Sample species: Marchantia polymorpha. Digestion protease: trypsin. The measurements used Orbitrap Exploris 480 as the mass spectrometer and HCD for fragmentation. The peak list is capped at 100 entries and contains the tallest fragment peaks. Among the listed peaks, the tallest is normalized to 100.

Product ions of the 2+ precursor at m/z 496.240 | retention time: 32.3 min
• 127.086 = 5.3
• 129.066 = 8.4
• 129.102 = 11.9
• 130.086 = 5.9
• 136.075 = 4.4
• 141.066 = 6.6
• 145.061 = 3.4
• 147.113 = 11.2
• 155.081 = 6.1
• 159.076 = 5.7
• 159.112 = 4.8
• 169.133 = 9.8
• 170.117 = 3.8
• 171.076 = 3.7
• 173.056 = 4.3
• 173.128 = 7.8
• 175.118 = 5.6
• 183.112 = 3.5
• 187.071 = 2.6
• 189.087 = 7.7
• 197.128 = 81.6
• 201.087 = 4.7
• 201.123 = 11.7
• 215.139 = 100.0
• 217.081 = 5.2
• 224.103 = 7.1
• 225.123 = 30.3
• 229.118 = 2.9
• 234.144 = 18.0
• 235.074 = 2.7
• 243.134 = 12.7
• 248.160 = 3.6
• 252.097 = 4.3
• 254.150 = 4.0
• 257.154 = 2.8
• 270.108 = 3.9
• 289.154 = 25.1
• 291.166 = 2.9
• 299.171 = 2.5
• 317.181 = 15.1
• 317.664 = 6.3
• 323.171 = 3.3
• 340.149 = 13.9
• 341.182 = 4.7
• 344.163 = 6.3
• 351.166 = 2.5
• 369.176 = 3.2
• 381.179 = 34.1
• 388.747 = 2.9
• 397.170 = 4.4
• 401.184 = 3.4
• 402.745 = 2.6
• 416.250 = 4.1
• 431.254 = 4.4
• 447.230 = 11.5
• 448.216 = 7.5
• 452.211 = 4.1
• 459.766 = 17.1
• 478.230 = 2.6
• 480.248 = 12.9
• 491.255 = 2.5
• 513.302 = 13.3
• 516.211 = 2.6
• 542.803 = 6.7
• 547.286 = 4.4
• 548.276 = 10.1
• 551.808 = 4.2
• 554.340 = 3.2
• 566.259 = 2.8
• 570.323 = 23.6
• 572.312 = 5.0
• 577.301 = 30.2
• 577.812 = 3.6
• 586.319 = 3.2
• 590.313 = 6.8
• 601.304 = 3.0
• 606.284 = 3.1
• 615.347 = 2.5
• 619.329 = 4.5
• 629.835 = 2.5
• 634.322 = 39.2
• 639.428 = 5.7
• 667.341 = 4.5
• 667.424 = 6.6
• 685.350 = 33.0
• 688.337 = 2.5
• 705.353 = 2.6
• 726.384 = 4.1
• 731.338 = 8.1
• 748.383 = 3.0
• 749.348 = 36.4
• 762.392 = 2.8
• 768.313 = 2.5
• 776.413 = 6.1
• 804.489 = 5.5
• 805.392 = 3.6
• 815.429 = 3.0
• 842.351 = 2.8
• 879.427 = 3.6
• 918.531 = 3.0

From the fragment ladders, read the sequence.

Precursor record: m/z 496.240 | charge 2+ | neutral mass 990.465 Da.

y fragments, read from the C-terminus, starting with one water and one proton (19.018):
y1 147.113: +128.095 = K
y2 234.144: +87.031 = S
y3 381.179: +147.035 = M(+15.99)
y4 480.248: +99.069 = V
y5 577.301: +97.053 = P
y6 634.322: +57.021 = G
y7 749.348: +115.026 = D
Taking the last y ion from MH+ leaves 242.12 = a gap, perhaps E + L/I, or K + N

Result: [242.12 Da]DGPVM(+15.99)SK, incomplete where a mass is shown.

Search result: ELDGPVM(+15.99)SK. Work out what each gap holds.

The gap of 242.12 is EL, calculated 242.127.
Calculated mass 990.469 Da; observed 990.465 Da.

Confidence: confident, 99%
What each peak is:
ion	m/z
internal GP-28	127.086
y1-18	129.102
y1-17	130.086
internal DG-28	145.061
y1	147.113
internal GP	155.081
internal PV-28	169.133
internal DG	173.056
internal PV	197.128
internal LD-28	201.123
a2	215.139
b2-18	225.123
internal LD	229.118
y2	234.144
internal M(+15.99)S	235.074
b2	243.134
internal GPV	254.150
y5-64^2	257.154
internal DGP	270.108
y5^2	289.154
y3-64	317.181
y6^2	317.664
b3-18	340.149
internal PVM(+15.99)	344.163
internal DGPV	369.176
y3	381.179
b4-18	397.170
internal GPVM(+15.99)	401.184
y4-64	416.250
y4	480.248
y5-64	513.302
y6-64	570.323
y5	577.301
y6	634.322
y7-64	685.350
y7-18	731.338
y7	749.348